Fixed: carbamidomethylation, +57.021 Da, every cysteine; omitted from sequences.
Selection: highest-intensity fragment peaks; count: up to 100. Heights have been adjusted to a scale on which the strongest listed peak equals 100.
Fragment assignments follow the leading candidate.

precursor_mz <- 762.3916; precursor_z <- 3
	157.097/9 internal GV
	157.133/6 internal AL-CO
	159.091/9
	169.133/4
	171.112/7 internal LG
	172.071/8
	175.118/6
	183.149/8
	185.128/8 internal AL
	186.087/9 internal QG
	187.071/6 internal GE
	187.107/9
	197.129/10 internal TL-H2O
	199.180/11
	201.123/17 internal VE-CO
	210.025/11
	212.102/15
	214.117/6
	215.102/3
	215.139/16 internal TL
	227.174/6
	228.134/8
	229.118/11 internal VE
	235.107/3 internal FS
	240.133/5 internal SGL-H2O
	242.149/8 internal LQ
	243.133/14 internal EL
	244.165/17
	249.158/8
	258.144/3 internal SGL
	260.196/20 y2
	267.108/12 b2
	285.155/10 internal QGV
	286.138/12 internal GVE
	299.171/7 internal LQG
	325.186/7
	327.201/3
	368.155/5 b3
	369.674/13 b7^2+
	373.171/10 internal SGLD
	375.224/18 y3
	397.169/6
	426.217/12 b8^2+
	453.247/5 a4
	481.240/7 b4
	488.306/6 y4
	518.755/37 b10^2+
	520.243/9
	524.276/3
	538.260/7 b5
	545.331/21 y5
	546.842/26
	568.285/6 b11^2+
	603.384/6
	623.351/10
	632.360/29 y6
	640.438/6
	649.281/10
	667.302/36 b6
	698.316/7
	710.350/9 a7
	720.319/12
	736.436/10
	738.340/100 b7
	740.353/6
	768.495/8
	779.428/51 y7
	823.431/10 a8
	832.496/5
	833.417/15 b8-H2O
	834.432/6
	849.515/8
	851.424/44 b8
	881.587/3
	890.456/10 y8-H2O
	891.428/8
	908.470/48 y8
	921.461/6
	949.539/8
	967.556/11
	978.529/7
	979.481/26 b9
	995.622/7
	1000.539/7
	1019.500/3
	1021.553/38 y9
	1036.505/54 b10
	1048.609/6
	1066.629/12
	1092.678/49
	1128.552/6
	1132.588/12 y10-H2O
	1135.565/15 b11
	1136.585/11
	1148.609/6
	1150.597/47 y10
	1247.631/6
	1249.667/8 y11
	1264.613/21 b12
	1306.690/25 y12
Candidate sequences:
  HETLGEALQGVELEFSGLDIK | 99%
Formula: C101H161N25O35
Theoretical neutral mass: 2284.1587 Da
Mass error: -2.5 ppm
Intensity explained: 68%
Bond coverage: 18 of 20
Taxon: Homo sapiens
Measured neutral mass: 2284.153 Da

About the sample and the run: The biological material was derived from Homo sapiens. The sample: material: lung tissue; clinical group: lung adenocarcinoma tumor; method: nanoLC-MS/MS, Q Exactive Plus, data-dependent, label-free. The peptide ions were fragmented by HCD.